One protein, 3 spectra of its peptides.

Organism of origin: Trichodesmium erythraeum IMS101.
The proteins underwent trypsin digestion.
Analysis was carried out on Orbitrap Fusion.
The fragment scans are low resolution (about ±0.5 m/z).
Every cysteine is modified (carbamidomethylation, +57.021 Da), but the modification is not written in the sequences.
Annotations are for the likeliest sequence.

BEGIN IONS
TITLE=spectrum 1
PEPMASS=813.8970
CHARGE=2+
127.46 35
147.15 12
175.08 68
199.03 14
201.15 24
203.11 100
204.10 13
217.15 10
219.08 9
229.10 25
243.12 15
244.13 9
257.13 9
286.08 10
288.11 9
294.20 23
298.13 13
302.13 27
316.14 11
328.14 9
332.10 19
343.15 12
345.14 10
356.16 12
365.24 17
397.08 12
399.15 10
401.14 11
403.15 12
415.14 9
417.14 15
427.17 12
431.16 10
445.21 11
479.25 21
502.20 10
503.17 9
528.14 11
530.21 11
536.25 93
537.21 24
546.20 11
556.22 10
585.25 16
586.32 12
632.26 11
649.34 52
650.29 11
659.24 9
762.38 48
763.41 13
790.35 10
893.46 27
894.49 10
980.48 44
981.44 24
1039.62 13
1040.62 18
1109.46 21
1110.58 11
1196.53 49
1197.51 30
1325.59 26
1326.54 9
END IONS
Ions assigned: 147.15 = y1 +K | 294.20 = y2 +F | 365.24 = y3 +A | 479.25 = y4 +N | 536.25 = y5 +G | 649.34 = y6 +L | 762.38 = y7 +L | 893.46 = y8 +M | 980.48 = y9 +S | 1109.46 = y10 +E | 1196.53 = y11 +S | 1325.59 = y12 +E | 203.11 = b2 +AM | 302.13 = b3 +V | 431.16 = b4 +E | 175.08 = a2 | 403.15 = a4 | 537.21 = y5+i | 650.29 = y6+i | 763.41 = y7+i | 894.49 = y8+i | 981.44 = y9+i | 1110.58 = y10+i | 1197.51 = y11+i | 1326.54 = y12+i
Peptide candidates:
- AMVESESMLLGNAFK (very high, 99%)

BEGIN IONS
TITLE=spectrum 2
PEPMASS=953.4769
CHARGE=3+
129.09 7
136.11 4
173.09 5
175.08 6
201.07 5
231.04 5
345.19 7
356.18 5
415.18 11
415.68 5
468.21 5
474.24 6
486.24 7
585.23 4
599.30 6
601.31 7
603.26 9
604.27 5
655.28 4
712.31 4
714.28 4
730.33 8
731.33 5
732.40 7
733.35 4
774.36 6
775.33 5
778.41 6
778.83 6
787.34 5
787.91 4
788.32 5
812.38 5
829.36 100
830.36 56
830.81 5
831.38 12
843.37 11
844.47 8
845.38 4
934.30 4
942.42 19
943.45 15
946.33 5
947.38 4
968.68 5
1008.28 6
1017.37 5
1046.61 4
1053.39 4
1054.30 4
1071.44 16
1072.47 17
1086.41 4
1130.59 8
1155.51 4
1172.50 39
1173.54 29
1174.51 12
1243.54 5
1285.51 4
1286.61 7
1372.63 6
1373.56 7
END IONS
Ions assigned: 175.08 = y1 +R | 173.09 = y3^2 +AV | 474.24 = y4 +E | 603.26 = y5 +E | 732.40 = y6 +E | 829.36 = y7 +P | 415.18 = y7^2 | 942.42 = y8 +L | 1071.44 = y9 +E | 1172.50 = y10 +T | 1372.63 = y12 +SI | 1243.54 = y22^2 | 486.24 = b4 | 601.31 = b5 +D | 730.33 = b6 +E | 1086.41 = b9 +IKD | 1286.61 = b11 +SL | 585.23 = y5-H2O | 714.28 = y6-H2O | 812.38 = y7-NH3 | 1053.39 = y9-H2O | 356.18 = b3-NH3 | 468.21 = b4-H2O | 712.31 = b6-H2O | 843.37 = b7 or y15^2 | 604.27 = y5+i | 830.36 = y7+i
Peptide candidates:
- DEKLDEIKDSLAESITELPEEEAVR (very high, 99%)

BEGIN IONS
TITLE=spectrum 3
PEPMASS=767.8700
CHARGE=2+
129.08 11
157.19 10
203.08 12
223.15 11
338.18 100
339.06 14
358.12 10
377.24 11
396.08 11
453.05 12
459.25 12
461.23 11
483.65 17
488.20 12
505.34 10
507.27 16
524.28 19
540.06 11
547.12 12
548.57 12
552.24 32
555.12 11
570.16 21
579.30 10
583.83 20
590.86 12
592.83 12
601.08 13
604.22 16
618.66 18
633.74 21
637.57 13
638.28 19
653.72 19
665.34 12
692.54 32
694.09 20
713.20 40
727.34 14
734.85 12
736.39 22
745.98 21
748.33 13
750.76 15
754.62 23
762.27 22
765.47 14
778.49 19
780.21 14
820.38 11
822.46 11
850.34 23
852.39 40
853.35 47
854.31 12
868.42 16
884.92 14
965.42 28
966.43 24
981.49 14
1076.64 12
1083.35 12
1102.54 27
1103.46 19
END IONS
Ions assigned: 338.18 = y2 +YR | 453.05 = y3 +D | 524.28 = y4 +A | 765.47 = y6 +QI | 852.39 = y7 +S | 965.42 = y8 +I | 1102.54 = y9 +H | 570.16 = b5 | 748.33 = y6-NH3 | 665.34 = b6-H2O | 552.24 = b5-H2O or y9^2 | 1103.46 = y9+i
Peptide candidates:
- EGM[Oxidation]VHISQIADYR (very high, 99%)

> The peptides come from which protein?
Polyribonucleotide nucleotidyltransferase (pnp, Q115K2).

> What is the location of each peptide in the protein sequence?
DEKLDEIKDSLAESITELPEEEAVR (267-291), AMVESESMLLGNAFK (292-306), EGMVHISQIADYR (656-668).

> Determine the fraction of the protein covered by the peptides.
The peptides include 53 of the 717 residues of the protein (7%).